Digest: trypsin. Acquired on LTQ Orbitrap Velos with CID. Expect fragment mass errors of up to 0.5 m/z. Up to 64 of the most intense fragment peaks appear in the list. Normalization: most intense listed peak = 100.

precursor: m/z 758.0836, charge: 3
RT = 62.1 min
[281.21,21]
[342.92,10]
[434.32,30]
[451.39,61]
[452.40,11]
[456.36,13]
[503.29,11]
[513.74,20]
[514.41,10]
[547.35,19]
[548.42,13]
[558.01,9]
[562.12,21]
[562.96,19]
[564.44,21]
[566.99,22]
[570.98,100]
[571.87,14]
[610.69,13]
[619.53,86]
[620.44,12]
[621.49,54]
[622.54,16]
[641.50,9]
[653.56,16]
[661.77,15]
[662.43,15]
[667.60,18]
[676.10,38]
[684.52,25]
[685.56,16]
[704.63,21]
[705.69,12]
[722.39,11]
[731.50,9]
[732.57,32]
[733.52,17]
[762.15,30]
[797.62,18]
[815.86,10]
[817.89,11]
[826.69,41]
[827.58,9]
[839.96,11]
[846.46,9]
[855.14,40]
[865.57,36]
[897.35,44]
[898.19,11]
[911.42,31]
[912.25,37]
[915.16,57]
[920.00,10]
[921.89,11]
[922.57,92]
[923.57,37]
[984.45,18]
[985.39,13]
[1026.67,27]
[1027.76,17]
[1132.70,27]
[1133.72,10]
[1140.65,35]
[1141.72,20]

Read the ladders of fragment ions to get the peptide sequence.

The precursor appears at m/z 758.0836 with charge 3+; its neutral mass is 2271.229 Da.

y ladder, read from the C-terminal end, beginning with water plus a proton (19.018):
y1 451.39: +432.37 = K(+304.21)
y2 564.44: +113.05 = L/I
y3 621.49: +57.05 = G
y5 865.57: +244.08 = a gap that may be D + E, or F + P, or L/I + M, or M(+15.99) + P (this step gives no order)
y6 922.57: +57.00 = G
y8 1132.70: +210.13 = a gap that may be L/I + P (this step gives no order)
How far from the last y ion to MH+? 1139.54 = a gap (residues unknown)

b series (read from the N-terminus; start 1.007, a proton):
b1 434.32: +433.31 = E with the terminal +304.21
b2 547.35: +113.03 = L/I
b3 684.52: +137.17 = H
b4 797.62: +113.10 = L/I
b6 1026.67: +229.05 = a gap that may be D + N, or Q + T (this step gives no order)
b7 1140.65: +113.98 = N

The steps fix [+304.2054]-ELHL(229.05 Da)N(210.13 Da)G(244.08 Da)GLK[+304.2054], where a mass stands for residues that they leave open. L is written for L/I.

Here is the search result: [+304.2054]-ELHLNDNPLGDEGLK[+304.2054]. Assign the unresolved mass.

229.05: ND, 229.070 by calculation
210.13: PL, 210.137 by calculation
244.08: DE, 244.070 by calculation
The peptide's calculated mass is 2271.232 Da.

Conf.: 0.99
Identified fragments: 342.92 (b3(2+)), 434.32 (b1), 451.39 (y1), 452.40 (y1+i), 456.36 (b5(2+)), 547.35 (b2), 564.44 (y2), 566.99 (y8(2+)), 570.98 (b7(2+)), 619.53 (b8(2+)), 621.49 (y3), 622.54 (y3+i), 676.10 (b9(2+)), 684.52 (b3), 704.63 (b10(2+)), 762.15 (b11(2+)), 797.62 (b4), 826.69 (b12(2+)), 855.14 (b13(2+)), 865.57 (y5), 920.00 (y14(2+)), 922.57 (y6), 923.57 (y6+i), 1026.67 (b6), 1027.76 (b6+i), 1132.70 (y8), 1133.72 (y8+i), 1140.65 (b7), 1141.72 (b7+i)